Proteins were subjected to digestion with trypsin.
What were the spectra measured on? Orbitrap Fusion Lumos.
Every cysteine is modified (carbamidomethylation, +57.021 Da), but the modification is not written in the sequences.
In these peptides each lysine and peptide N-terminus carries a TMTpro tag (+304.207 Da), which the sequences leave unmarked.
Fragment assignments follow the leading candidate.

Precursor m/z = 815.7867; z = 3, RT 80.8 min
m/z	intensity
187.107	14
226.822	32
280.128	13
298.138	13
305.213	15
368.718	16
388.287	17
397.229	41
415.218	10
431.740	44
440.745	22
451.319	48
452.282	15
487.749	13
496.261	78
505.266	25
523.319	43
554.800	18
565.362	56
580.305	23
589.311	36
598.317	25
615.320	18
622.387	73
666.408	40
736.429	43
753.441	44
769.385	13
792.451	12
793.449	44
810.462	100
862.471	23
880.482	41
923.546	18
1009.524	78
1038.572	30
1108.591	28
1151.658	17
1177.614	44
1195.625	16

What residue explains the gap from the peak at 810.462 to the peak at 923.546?
The residue mass of leucine or isoleucine (L/I) is 113.084, which matches the gap of 113.084.

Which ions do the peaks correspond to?
451.319  y1+ +K
565.362  y2+ +N
666.408  y3+ +T
753.441  y4+ +S
810.462  y5+ +G
923.546  y6+ +L
1038.572  y7+ +D
1151.658  y8+ +I
452.282  b1+ +F
523.319  b2+ +A
622.387  b3+ +V
736.429  b4+ +N
793.449  b5+ +G
880.482  b6+ +S
1009.524  b7+ +E
1108.591  b8+ +V
1195.625  b9+ +S
792.451  y5-H2O+
862.471  b6-H2O+
1177.614  b9-H2O+
187.107  internal VS
415.218  internal EVSV
305.213  whole tag

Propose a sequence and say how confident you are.
FAVNGSEVSVIDLGSTNK - near certain

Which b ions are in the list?
b1, b2, b3, b4, b5, b6, b7, b8 and b9.

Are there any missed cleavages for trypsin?
No site was missed.

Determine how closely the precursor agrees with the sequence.
We calculate m/z 815.7875, so the error is -1.0 ppm.